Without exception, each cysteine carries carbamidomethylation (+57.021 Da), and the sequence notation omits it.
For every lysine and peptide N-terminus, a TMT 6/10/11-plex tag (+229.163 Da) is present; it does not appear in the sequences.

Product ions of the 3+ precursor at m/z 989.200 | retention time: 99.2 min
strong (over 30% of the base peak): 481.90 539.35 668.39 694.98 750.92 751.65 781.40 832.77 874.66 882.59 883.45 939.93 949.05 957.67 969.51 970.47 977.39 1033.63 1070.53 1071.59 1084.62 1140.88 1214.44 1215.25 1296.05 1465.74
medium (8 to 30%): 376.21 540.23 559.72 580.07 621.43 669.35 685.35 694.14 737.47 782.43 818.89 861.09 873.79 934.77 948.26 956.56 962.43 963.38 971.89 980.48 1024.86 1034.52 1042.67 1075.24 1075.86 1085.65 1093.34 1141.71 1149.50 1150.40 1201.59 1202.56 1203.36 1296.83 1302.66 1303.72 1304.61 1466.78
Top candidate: KEMDPVTQLYTMTSTLEYK
Estimated confidence: 0.99
Alternative assignments: n/a
Mods: only the fixed ones; Molecular formula: C124[13C]12H220N25[15N]3O40S2; Calculated mass: 2964.5797 Da; Share of listed intensity explained: 54%; Backbone bonds with an ion: 12 of 18; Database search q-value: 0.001; Source protein: CD166 antigen (ALCAM, Q13740); Residues: 190-208; Species: Homo sapiens; Measured neutral mass: 2964.578 Da; Stretches of unproven order: K1-D4, P5-V6, T7-L9
Peak assignments:
- 376.21: y1
- 481.90: b4++
- 539.35: y2
- 540.23: y2 iso1
- 580.07: b6++
- 668.39: y3
- 669.35: y3 iso1
- 750.92: b9++
- 781.40: y4
- 782.43: y4 iso1
- 832.77: b10++
- 882.59: y5
- 883.45: b11++
- 962.43: b4
- 969.51: y6
- 970.47: y6 iso1
- 1033.63: b14-H2O++
- 1042.67: b14++
- 1070.53: y7
- 1093.34: b15++
- 1149.50: b16++
- 1201.59: y8
- 1202.56: y8 iso1
- 1214.44: b17++
- 1296.05: b18++
- 1302.66: y9
- 1303.72: y9 iso1
- 1465.74: y10
- 1466.78: y10 iso1

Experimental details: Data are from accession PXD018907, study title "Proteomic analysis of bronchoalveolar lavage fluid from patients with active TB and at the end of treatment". The sample was sourced from Homo sapiens. BALF supernatant filtered, concentrated, albumin/IgG depleted, acetone precipitated, FASP trypsin digestion, TMT 10-plex labelling, pooled, C18 StageTip high-pH fractionation (10 fractions); nanoLC C18, Orbitrap Fusion Lumos, positive DDA SPS-MS3. Experimental condition: material: bronchoalveolar lavage fluid supernatant; mixed groups: active TB pretreatment and end of treatment in one TMT set; extract: albumin and IgG depleted, C18 StageTip fractionated peptides; fraction: fraction 9. Protein cleavage by trypsin. MS instrument: Orbitrap Fusion Lumos | fragmentation: CID. MS2 resolution: low (0.5 m/z tolerance).